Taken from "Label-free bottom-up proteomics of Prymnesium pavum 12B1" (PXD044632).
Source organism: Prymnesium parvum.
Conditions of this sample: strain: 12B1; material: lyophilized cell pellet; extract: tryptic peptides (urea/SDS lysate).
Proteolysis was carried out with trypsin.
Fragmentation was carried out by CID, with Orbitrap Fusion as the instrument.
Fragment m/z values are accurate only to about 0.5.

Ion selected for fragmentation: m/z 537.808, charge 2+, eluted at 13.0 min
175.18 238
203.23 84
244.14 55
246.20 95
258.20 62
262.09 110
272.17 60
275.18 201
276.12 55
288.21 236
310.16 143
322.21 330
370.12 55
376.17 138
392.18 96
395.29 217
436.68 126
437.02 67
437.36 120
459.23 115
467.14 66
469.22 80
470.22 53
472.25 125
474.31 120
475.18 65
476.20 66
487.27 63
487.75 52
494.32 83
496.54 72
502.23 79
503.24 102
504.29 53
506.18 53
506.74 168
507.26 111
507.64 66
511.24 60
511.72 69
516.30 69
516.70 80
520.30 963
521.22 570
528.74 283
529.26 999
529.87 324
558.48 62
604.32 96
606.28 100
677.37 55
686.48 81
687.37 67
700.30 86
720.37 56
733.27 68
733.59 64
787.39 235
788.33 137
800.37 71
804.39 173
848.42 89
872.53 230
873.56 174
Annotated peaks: 175.18 [a2], 203.23 [b2], 258.20 [y2-NH3], 275.18 [y2], 436.68 [y8++], 459.23 [y4], 487.27 [y9++], 529.26 [parent-H2O++], 558.48 [y5], 686.48 [y6], 800.37 [b8], 872.53 [y8]
Leading candidate: TTGEQVAIKK
Estimated confidence: 99%
Alternative assignments: none in contention
PTMs: none
Formula: C46H83N13O16
Explained intensity: 25%
Bonds covered: 6 of 9
From protein: Mitogen-activated protein kinase (AB1Y20_005789, A0AB34J0F1)
Location: 44-53
Protein's organism: Prymnesium parvum
Precursor neutral mass: 1073.601 Da